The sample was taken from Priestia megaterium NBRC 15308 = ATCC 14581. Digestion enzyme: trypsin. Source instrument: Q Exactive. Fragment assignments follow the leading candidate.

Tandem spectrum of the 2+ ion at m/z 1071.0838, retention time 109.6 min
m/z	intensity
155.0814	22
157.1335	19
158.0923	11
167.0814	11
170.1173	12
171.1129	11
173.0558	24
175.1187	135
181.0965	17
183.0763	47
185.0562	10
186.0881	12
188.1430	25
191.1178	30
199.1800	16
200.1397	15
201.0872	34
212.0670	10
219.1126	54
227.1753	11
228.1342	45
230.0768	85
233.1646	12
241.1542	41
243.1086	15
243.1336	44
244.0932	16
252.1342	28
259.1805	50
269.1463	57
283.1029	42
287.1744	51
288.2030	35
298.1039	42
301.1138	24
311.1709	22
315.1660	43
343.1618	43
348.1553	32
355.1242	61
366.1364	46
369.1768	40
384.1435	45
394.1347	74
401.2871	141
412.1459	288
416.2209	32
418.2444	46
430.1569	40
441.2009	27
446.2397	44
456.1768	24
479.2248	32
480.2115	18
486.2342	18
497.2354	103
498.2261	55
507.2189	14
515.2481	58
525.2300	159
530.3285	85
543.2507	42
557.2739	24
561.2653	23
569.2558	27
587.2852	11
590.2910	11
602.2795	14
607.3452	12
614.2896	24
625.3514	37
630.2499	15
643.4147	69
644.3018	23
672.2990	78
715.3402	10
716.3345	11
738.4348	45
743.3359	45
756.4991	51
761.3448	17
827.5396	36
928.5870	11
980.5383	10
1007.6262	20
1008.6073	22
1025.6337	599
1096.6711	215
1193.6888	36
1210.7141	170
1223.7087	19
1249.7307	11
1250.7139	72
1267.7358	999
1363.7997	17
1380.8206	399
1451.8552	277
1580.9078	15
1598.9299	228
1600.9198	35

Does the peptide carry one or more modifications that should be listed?
No, there is none to report.

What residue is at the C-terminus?
R = arginine.

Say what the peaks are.
158.09 [y1-NH3], 171.11 [int. GI], 173.06 [int. DG], 175.12 [y1], 183.08 [b2-H2O], 186.09 [int. NA], 191.12 [int. FA-CO], 199.18 [int. LL-CO], 201.09 [b2], 219.11 [int. FA], 227.18 [int. LL], 228.13 [int. GGI], 230.08 [int. DGG], 243.11 [int. GNA], 243.13 [int. LE], 244.09 [int. ADG], 288.20 [y2], 298.10 [b3-H2O], 301.11 [int. ADGG], 343.16 [int. DGGI], 355.12 [b4-H2O], 401.29 [y3], 412.15 [b5-H2O], 430.16 [b5], 525.23 [b6-H2O], 530.33 [y4], 625.35 [int. PTALLE], 643.41 [y5], 672.30 [b7-H2O], 743.34 [b8-H2O], 756.50 [y6], 761.34 [b8], 827.54 [y7], 928.59 [y8], 1007.63 [y9-H2O], 1008.61 [y9-NH3], 1025.63 [y9], 1096.67 [y10], 1193.69 [y11-NH3], 1210.71 [y11], 1249.73 [y12-H2O], 1250.71 [y12-NH3], 1267.74 [y12], 1363.80 [y13-NH3], 1380.82 [y13], 1451.86 [y14], 1580.91 [y15-H2O], 1598.93 [y15]

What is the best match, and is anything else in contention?
EADGGIFAIGNAPTALLELIR - 0.99

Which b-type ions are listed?
b2, b5 and b8.

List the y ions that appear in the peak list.
y1, y2, y3, y4, y5, y6, y7, y8, y9, y10, y11, y12, y13, y14 and y15.

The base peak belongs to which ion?
That's y12 at m/z 1267.7358, in other words the last 12 residues (GNAPTALLELIR), charge 1+.